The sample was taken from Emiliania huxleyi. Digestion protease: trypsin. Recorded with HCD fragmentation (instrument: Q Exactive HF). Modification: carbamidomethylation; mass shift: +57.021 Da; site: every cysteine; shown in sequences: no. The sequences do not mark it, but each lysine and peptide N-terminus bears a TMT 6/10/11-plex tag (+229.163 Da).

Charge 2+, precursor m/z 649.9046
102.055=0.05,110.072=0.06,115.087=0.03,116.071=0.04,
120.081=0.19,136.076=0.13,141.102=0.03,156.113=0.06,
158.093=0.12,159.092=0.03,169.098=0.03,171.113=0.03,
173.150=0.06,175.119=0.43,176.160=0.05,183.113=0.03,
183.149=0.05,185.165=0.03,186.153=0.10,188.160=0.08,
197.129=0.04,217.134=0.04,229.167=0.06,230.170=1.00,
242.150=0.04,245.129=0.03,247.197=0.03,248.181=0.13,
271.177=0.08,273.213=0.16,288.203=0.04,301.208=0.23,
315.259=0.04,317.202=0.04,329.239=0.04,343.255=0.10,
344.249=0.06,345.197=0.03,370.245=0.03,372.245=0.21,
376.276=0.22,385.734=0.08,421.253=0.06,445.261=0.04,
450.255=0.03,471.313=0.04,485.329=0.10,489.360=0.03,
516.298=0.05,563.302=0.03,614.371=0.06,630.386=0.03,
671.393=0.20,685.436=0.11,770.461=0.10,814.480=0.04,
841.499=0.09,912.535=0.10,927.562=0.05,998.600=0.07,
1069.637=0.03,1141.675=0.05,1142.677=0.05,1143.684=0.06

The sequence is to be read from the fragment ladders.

Converting the precursor at m/z 649.9046 (2+) to neutral mass gives 1297.795 Da.

Series: y; read from: C-terminus; start: water plus a proton (19.018):
y1 175.119: +156.101 = R
y2 288.203: +113.084 = L/I
y 685.436: +397.233 = an open gap
y 814.480: +129.044 = E
y 927.562: +113.082 = L/I
y 998.600: +71.038 = A
What is left from the last y ion to MH+: 300.20 = A with the terminal +229.16

b series, read from the N-terminus, starting from a proton (1.007):
b1 301.208: +300.201 = A with the terminal +229.16
b2 372.245: +71.037 = A
b3 485.329: +113.084 = L/I
b4 614.371: +129.042 = E
b5 671.393: +57.022 = G
b6 770.461: +99.068 = V
b7 841.499: +71.038 = A
b8 912.535: +71.036 = A
From: last b ion; to: whole peptide (MH+ - H2O); difference: 368.26 = an open gap

Between the cleavages of b 912.535 and y 288.203, by the precursor mass: 99.07 = V

Record: peptide AALEGVAAVLR, matched; mass 1297.792 Da, calculated. The mass differences alone cannot distinguish L from I.

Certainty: 99%
Ion assignments: 175.119 y1 | 288.203 y2 | 685.436 y7 | 814.480 y8 | 927.562 y9 | 998.600 y10 | 301.208 b1 | 372.245 b2 | 485.329 b3 | 614.371 b4 | 671.393 b5 | 770.461 b6 | 841.499 b7 | 912.535 b8 | 158.093 y1-NH3 | 271.177 y2-NH3 | 370.245 y3-NH3 | 273.213 a1 | 344.249 a2 | 242.150 int VAA | 102.055 imm. E | 230.170 whole tag